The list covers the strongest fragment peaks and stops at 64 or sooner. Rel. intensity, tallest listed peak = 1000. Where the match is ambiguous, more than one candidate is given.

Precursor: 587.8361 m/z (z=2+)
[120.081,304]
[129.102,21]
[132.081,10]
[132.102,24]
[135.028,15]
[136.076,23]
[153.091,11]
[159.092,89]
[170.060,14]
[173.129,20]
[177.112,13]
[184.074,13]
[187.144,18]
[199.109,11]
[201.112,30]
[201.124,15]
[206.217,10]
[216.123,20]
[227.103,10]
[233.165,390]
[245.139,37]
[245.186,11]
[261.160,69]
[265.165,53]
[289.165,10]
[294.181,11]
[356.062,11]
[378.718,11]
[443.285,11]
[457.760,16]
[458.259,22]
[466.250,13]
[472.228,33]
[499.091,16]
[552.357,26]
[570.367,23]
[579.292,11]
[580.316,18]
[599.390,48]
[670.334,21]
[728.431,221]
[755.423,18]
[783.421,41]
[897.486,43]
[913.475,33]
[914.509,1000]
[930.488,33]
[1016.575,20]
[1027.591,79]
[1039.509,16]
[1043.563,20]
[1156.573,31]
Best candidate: FLWERPTLL (0.99)
PTMs: none
Elemental formula: C58H87N13O13
Calculated monoisotopic mass: 1173.6546 Da
Mass error: +2.6 ppm
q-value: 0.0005
Protein: rRNA methyltransferase 1, mitochondrial (MRM1, Q6IN84)
Location: 246-254
Protein's organism: Homo sapiens
Residues whose order the peaks leave open: P6-T7
Assigned peaks: Imm-F = 120.081, y(1)+ = 132.102, Imm-W = 159.092, int(PT) = 199.109, a(2)+ = 233.165, y(2)+ = 245.186, b(2)+ = 261.160, y(4)+ = 443.285, y(7)++ = 457.760, int(WER) = 472.228, y(5)+ = 599.390, y(6)+ = 728.431, y(7)-NH3+ = 897.486, y(7)+ = 914.509, b(7)+ = 930.488, y(8)+ = 1027.591, b(8)+ = 1043.563

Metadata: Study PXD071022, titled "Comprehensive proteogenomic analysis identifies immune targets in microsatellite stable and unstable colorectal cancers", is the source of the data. Origin (species): Homo sapiens. There was no protease digestion in this experiment. What were the spectra measured on? Orbitrap Ascend.